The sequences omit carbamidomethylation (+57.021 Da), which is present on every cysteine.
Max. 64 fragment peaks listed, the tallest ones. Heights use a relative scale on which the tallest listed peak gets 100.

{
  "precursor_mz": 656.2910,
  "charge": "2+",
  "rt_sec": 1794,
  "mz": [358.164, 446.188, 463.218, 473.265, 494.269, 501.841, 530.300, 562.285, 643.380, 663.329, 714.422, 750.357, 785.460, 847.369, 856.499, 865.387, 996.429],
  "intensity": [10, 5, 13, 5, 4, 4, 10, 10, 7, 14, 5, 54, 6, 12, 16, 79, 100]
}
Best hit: DSIMDSTVNCR[+14.0157]
How sure: very likely
Modified residues: methylation on R11
Molecular formula: C50H86N16O21S2
Theoretical neutral mass: 1310.5595 Da
Mass error: +6.1 ppm
Precursor neutral mass: 1310.567 Da
Stretches of unproven order: D1-I3, V8-R11
Peak identities: 996.429 (y8) | 865.387 (y7) | 750.357 (y6) | 663.329 (y5) | 562.285 (y4) | 446.188 (y3-NH3)

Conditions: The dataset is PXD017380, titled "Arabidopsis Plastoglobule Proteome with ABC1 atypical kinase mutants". Sample from Arabidopsis thaliana. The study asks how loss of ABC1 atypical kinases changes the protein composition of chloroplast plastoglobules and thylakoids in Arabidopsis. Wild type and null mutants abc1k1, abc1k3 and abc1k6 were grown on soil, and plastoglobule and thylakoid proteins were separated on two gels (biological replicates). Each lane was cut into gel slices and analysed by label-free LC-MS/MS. Experimental condition: strain: Col-0; time: 2.5 weeks growth; medium: soil, 16 hour photoperiod. Cleaved with trypsin. Run on Q Exactive.